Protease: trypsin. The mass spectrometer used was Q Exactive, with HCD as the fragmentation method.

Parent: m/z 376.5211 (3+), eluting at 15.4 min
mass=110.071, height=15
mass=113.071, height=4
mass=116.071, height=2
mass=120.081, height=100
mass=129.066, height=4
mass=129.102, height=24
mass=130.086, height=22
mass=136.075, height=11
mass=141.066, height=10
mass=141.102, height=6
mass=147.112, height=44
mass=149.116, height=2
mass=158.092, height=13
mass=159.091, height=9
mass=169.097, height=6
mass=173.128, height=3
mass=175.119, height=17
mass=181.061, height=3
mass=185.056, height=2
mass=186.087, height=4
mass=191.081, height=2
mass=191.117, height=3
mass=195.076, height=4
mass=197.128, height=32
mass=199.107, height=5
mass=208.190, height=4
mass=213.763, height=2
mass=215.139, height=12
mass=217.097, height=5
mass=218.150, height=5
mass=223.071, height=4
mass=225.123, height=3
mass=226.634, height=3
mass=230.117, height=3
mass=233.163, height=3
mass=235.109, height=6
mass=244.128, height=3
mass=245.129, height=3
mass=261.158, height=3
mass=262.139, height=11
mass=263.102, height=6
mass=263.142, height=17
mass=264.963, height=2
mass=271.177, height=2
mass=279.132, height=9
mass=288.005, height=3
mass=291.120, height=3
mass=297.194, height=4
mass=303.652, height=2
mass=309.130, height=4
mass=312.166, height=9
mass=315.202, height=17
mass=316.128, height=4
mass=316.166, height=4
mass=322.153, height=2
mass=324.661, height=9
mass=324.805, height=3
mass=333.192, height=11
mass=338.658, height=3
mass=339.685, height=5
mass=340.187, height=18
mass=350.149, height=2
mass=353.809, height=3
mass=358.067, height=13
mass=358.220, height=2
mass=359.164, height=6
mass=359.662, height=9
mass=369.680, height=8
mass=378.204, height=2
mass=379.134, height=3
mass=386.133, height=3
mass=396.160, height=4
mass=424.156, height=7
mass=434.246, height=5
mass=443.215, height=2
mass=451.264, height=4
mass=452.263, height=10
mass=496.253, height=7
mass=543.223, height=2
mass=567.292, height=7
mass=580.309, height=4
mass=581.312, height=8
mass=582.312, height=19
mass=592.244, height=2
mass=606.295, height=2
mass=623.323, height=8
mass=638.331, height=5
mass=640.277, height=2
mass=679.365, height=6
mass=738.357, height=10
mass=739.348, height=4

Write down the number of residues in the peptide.
Number of residues: 10.

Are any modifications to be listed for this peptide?
The answer is no.

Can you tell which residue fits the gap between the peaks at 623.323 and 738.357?
gap=115.034; residue=aspartate (D); residue mass=115.027

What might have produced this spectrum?
ELFDGNHPAK, 99%

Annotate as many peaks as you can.
110.071: Imm-H, 120.081: Imm-F, 129.102: y(1)-H2O, 130.086: y(1)-NH3, 147.112: y(1), 215.139: a(2), 218.150: y(2), 225.123: b(2)-H2O, 226.634: y(4)^2, 297.194: y(3)-H2O, 303.652: y(6)-NH3^2, 309.130: int(GNH), 312.166: y(6)^2, 315.202: y(3), 369.680: y(7)^2, 424.156: int(DGNH), 443.215: y(8)^2, 452.263: y(4), 606.295: y(6)-NH3, 623.323: y(6), 738.357: y(7)

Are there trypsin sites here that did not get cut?
None.

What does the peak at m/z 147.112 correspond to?
m/z 147.112: y(1), the last residue (K), charge 1+.

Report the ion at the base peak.
m/z 120.081 represents Imm-F, namely the immonium ion of phenylalanine.

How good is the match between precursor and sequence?
m/z calculated: 376.5209. Resulting error: +0.7 ppm.